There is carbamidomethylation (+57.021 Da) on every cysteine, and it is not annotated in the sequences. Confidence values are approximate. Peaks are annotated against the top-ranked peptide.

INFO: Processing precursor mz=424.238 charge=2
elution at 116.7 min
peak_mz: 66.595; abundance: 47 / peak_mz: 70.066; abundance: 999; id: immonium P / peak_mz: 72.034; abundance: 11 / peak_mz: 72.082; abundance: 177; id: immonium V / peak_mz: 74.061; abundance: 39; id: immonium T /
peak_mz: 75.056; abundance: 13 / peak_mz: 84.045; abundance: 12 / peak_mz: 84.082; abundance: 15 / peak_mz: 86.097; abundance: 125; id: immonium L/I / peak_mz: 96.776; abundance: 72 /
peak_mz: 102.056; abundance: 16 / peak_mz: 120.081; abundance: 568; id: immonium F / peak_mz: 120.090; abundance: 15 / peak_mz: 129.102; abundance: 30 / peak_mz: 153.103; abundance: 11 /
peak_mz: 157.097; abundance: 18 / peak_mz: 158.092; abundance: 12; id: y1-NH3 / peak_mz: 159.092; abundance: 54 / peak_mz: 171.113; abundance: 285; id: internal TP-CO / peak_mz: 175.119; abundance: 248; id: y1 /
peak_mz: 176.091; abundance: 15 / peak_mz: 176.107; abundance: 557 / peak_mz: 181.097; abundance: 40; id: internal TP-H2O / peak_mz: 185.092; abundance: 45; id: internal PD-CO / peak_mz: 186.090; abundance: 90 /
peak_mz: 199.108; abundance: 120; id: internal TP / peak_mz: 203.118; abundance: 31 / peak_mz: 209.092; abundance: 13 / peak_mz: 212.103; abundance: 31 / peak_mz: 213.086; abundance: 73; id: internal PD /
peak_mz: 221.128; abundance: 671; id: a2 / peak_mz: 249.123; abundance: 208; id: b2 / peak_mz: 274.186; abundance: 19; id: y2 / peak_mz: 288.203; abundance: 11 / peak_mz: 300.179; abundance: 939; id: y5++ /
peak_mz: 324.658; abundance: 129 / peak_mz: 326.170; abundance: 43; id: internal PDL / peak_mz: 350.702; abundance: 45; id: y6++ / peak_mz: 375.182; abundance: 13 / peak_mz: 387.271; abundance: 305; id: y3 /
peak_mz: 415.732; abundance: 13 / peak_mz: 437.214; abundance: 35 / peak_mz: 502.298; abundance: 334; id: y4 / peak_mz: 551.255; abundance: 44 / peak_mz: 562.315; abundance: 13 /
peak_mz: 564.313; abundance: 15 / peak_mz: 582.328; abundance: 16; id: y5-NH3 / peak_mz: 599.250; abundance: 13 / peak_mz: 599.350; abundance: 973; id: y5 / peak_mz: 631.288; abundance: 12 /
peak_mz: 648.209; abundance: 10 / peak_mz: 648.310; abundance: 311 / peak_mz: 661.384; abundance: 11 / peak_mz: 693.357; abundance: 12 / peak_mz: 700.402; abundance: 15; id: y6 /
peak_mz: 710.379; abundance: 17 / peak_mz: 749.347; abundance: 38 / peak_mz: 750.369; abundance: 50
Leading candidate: FTPDLVR 0.99
Modified residues: none
Explained intensity: 78%
Backbone bonds with an ion: 6 of 6
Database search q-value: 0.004
Precursor neutral mass: 846.461 Da
Order not fixed by the main ion series: none

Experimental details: Digestion protease: trypsin. The spectra come from Q Exactive, and fragmentation was by HCD.